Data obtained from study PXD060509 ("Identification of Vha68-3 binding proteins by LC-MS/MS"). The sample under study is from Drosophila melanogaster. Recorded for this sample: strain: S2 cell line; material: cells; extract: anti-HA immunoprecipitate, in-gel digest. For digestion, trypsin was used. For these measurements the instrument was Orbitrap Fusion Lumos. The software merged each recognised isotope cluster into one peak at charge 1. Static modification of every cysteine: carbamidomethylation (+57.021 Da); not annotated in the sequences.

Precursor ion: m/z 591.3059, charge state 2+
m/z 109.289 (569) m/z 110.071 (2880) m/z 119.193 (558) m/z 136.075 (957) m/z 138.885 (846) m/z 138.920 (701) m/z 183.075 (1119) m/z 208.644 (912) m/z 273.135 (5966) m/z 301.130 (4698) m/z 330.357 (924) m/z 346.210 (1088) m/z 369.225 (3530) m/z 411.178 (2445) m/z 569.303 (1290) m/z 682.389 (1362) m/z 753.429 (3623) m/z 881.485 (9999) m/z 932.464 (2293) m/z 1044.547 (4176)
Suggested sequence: HYQAIAEPPR
Confidence in the match: 99%
Modifications: none; Calculated mass: 1180.5989 Da; Backbone bonds with an ion: 6 of 9; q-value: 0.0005; Organism: Drosophila melanogaster; Measured neutral mass: 1180.597 Da
Peak identities: 369.225 is y_3+; 569.303 is y_5+; 682.389 is y_6+; 753.429 is y_7+; 881.485 is y_8+; 1044.547 is y_9+; 301.130 is b_2+; 411.178 is b_3-H2O+; 273.135 is a_2+; 110.071 is imm(H); 136.075 is imm(Y)